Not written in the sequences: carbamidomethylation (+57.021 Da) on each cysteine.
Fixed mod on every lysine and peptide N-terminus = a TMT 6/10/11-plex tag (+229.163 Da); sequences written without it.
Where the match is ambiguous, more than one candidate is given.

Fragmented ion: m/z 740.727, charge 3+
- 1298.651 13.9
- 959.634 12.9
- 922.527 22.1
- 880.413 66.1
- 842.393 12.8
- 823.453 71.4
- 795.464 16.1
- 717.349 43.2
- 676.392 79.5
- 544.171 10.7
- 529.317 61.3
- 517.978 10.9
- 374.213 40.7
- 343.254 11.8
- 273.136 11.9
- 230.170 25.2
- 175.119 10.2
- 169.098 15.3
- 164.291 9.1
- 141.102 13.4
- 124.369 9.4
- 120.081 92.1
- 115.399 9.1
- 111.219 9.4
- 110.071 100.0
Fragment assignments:
m/z 175.119: y1+
m/z 374.213: y3+
m/z 717.349: y6+
m/z 880.413: y7+
m/z 1298.651: y11+
m/z 529.317: b3+
m/z 676.392: b4+
m/z 823.453: b5+
m/z 922.527: b6+
m/z 795.464: a5+
m/z 141.102: internal-PA-CO
m/z 169.098: internal-PA
m/z 110.071: imm H
m/z 120.081: imm F
m/z 230.170: whole tag
First choice: ALDFFVPALHYEVDAQR, 98%
PTMs: only the fixed ones | Theoretical neutral mass: 2219.1578 Da | Share of listed intensity explained: 86% | Bond coverage: 8 of 16 | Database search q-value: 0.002 | Source protein: Serine/threonine-protein kinase ULK3 (ULK3, Q6PHR2) | Position in protein: 310-326 | Precursor neutral mass: 2219.159 Da | Residues whose order the peaks leave open: A1-D3, P7-H10, E12-D14, A15-Q16

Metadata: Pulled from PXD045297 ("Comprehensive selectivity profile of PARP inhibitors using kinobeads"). Sample source (organism): Homo sapiens. Conditions of this sample: material: lysate mix of HEK293, K-562, HepG2 cells and placenta; method: kinobeads pull-down, TMT labelled. The peptides result from digestion with trypsin.